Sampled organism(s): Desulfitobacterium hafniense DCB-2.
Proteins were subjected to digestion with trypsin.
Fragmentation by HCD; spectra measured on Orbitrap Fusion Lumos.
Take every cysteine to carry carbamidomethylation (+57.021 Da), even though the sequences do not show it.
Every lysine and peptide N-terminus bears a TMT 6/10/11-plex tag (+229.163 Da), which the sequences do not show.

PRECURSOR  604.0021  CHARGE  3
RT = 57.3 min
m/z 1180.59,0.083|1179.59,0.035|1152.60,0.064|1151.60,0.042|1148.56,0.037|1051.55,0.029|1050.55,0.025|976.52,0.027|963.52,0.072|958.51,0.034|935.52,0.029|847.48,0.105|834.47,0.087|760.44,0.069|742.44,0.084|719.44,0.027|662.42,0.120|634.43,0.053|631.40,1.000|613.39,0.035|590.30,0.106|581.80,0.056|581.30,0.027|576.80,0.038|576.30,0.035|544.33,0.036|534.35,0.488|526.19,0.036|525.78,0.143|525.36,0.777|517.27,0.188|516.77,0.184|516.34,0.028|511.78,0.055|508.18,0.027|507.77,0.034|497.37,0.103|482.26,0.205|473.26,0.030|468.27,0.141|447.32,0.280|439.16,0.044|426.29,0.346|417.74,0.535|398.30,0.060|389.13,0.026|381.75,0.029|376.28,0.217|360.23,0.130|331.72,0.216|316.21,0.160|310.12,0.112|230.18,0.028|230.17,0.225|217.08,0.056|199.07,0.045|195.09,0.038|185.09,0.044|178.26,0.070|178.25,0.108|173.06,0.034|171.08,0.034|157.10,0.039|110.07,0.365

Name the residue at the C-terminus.
K, lysine.

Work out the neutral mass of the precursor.
1808.984 Da, from (m/z − 1.00728) × 3.

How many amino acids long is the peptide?
13 residues in total.

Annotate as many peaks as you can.
110.07 is imm H; 157.10 is internal-PS-CO; 173.06 is internal-GD; 185.09 is internal-PS; 195.09 is internal-HG; 199.07 is internal-ES-H2O; 217.08 is internal-ES; 230.17 is cleaved tag; 310.12 is internal-HGD; 316.21 is y4^2; 331.72 is b4^2; 360.23 is b5^2; 376.28 is y1; 389.13 is internal-GDES; 398.30 is a2; 417.74 is b6^2; 426.29 is b2; 439.16 is internal-HGDE; 447.32 is y2; 473.26 is b7-H2O^2; 482.26 is b7^2; 497.37 is a3; 516.34 is y3-H2O; 516.77 is b8-H2O^2; 517.27 is b8-H2O^2 M+1; 525.36 is b3; 525.78 is b8^2; 534.35 is y3; 581.30 is b9-H2O^2; 590.30 is b9^2; 613.39 is y4-H2O; 631.40 is y4; 634.43 is a4; 662.42 is b4; 719.44 is b5; 742.44 is y5-H2O; 760.44 is y5; 834.47 is b6; 847.48 is y6; 935.52 is a7; 958.51 is y7-H2O; 963.52 is b7; 976.52 is y7; 1050.55 is b8; 1051.55 is b8 M+1; 1148.56 is y9; 1151.60 is a9; 1179.59 is b9

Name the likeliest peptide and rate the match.
PVVHGDESEPSAK, 99%

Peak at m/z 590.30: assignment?
Assignment for m/z 590.30: b9^2, i.e. the first 9 residues (PVVHGDESE), charge 2+.

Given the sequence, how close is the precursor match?
By calculation the m/z is 603.9964, which means an error of +9.4 ppm.

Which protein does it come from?
Periplasmic solute binding protein (Dhaf_2998, B8FYU8), residues 243 to 255.